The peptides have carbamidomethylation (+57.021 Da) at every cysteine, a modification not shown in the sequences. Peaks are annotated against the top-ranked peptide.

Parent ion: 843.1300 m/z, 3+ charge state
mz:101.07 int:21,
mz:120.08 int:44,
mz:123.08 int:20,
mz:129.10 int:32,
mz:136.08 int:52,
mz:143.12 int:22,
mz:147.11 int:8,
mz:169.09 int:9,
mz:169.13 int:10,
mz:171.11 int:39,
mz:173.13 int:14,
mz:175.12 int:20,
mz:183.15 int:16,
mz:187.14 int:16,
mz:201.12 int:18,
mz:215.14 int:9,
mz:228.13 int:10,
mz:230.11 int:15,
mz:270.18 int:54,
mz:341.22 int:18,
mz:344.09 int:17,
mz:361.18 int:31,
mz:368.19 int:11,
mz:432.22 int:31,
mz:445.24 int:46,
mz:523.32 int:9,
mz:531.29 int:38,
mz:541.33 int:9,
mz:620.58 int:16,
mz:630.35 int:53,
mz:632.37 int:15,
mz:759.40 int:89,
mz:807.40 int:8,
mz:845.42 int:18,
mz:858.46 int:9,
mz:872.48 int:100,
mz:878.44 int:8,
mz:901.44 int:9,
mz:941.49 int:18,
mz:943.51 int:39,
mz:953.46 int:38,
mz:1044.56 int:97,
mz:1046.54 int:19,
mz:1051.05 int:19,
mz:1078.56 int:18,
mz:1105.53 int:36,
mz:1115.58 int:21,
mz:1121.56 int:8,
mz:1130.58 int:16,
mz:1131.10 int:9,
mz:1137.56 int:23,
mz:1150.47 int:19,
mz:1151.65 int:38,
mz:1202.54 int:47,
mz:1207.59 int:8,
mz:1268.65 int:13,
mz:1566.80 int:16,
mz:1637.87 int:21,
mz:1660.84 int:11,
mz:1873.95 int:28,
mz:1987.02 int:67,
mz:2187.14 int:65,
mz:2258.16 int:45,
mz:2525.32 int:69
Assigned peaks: {"143.12": "a2", "171.11": "b2", "173.13": "internal-SL-CO", "175.12": "y1", "201.12": "internal-SL", "228.13": "internal-IN", "270.18": "b3", "341.22": "b4", "361.18": "y3", "432.22": "y4", "523.32": "b6-H2O", "531.29": "y5", "541.33": "b6", "630.35": "y6", "759.40": "y7", "872.48": "y8", "943.51": "y9", "1044.56": "y10", "1637.87": "b17-H2O", "1660.84": "y16", "1873.95": "y18", "1987.02": "y19", "2187.14": "y21", "2258.16": "y22"}
Plausible peptides: {"GLVASLINVKDNSTATALEVVAGER": 0.99}
Error: +1.1 ppm | Share of listed intensity explained: 52% | Backbone bonds with an ion: 15 of 24 | Organism: Mus musculus | Precursor neutral mass: 2526.368 Da

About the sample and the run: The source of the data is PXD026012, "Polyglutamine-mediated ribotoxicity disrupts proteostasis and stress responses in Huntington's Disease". The study's record names Homo sapiens and Mus musculus. Conditions of this sample: method: HCD, Orbitrap MS/MS peak list (MaxQuant). The sample was digested using trypsin. Fragment peaks have been charge-reduced to 1+ wherever their charge could be determined.